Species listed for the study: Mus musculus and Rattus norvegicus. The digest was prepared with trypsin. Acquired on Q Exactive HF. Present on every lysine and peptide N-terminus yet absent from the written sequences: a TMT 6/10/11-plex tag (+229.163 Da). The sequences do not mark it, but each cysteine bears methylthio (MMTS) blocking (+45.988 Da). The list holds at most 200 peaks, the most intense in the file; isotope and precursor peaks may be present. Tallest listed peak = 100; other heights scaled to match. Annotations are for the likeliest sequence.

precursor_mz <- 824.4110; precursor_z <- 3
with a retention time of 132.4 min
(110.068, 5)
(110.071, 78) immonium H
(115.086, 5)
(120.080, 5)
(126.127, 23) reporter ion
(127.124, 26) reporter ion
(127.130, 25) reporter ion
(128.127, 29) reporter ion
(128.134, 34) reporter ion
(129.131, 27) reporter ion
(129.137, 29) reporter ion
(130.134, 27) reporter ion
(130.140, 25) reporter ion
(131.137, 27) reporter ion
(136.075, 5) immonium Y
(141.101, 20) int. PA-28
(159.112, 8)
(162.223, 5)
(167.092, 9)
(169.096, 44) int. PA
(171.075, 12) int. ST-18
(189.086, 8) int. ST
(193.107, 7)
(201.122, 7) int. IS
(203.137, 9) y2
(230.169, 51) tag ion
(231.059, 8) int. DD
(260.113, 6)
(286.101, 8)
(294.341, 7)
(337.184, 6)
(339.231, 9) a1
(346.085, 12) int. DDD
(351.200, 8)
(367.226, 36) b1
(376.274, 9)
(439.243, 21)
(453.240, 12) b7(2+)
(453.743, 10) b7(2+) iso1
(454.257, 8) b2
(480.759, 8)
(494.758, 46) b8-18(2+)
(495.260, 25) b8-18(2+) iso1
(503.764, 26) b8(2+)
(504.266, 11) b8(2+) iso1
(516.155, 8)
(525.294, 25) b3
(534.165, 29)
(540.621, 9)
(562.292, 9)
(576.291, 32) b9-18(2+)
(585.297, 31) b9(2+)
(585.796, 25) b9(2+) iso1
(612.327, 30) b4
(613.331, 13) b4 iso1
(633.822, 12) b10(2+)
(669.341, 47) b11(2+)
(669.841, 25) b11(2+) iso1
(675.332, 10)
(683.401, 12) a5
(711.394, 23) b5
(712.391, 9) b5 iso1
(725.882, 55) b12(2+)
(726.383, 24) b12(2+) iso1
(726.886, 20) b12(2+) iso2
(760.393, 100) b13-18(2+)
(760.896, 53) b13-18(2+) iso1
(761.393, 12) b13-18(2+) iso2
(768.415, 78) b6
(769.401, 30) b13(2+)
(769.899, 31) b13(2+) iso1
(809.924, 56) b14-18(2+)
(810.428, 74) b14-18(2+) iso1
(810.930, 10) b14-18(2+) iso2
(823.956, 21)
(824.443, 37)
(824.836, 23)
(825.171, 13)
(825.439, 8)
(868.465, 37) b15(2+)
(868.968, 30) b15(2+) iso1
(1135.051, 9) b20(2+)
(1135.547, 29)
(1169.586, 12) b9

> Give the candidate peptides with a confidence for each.
  HSASVGHTYPAISVVSTDDDLA (confident, 99%)

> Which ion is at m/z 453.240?
m/z 453.240: b7(2+), the first 7 residues (HSASVGH), charge 2+.

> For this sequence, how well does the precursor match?
Error in ppm: -2.7 (calculated m/z 824.4132).